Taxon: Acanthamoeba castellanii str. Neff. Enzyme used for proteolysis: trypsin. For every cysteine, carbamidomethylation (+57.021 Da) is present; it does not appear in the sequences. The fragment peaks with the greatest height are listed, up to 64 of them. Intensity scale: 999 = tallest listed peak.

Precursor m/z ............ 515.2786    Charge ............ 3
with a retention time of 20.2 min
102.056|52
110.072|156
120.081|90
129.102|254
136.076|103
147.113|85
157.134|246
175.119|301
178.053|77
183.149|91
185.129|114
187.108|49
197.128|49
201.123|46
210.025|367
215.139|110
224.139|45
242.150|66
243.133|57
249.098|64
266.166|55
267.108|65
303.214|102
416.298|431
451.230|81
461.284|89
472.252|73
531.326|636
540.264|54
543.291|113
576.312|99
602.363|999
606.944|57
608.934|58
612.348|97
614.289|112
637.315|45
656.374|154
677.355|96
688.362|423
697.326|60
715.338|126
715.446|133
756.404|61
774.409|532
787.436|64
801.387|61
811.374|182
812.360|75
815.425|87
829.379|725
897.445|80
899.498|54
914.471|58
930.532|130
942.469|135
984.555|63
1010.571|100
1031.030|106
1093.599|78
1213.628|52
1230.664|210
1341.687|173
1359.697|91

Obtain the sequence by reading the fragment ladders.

The precursor, m/z 515.2786 with charge state 3+, has neutral mass 1542.814 Da.

y ladder, starting at 19.018 for water plus a proton, read from the C-terminus:
y1 175.119: +156.101 = R
y2 303.214: +128.095 = K
y3 416.298: +113.084 = L/I
y4 531.326: +115.028 = D
y5 602.363: +71.037 = A
y6 715.446: +113.083 = L/I
y8 930.532: +215.086 = possibly N + T, or Q + S (order not shown)
y9 1093.599: +163.067 = Y
y10 1230.664: +137.065 = H
y11 1359.697: +129.033 = E
From: last y ion; to: whole peptide (MH+); difference: 184.12 = possibly A + L/I (order not shown)

In the b series, reading runs from the N-terminus and begins at a proton (1.007):
b2 185.129: +184.122 = possibly A + L/I (order not shown)
b4 451.230: +266.101 = possibly E + H (order not shown)
b5 614.289: +163.059 = Y
b6 715.338: +101.049 = T
b7 829.379: +114.041 = N
b8 942.469: +113.090 = L/I

From these steps alone: <184.122>EHYTNLADLKR. Each L may be isoleucine.

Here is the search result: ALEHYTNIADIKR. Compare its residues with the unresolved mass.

AL weighs 184.121, for the gap of 184.122.
Peptide mass: 1542.815 Da (calculated).

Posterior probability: 0.99
Explained peaks:
imm. E: 102.06
imm. H: 110.07
imm. Y: 136.08
a2+: 157.13
y1+: 175.12
b2+: 185.13
int LE-CO: 215.14
int LE: 243.13
int EH-H2O: 249.10
y4++: 266.17
int EH: 267.11
y2+: 303.21
y3+: 416.30
b4+: 451.23
y4+: 531.33
y5+: 602.36
b5+: 614.29
b6-H2O+: 697.33
b6+: 715.34
y6+: 715.45
a7+: 801.39
b7-H2O+: 811.37
b7-NH3+: 812.36
b7+: 829.38
a8+: 914.47
y8+: 930.53
b8+: 942.47
y9+: 1093.60
y10-NH3+: 1213.63
y10+: 1230.66
y11-H2O+: 1341.69
y11+: 1359.70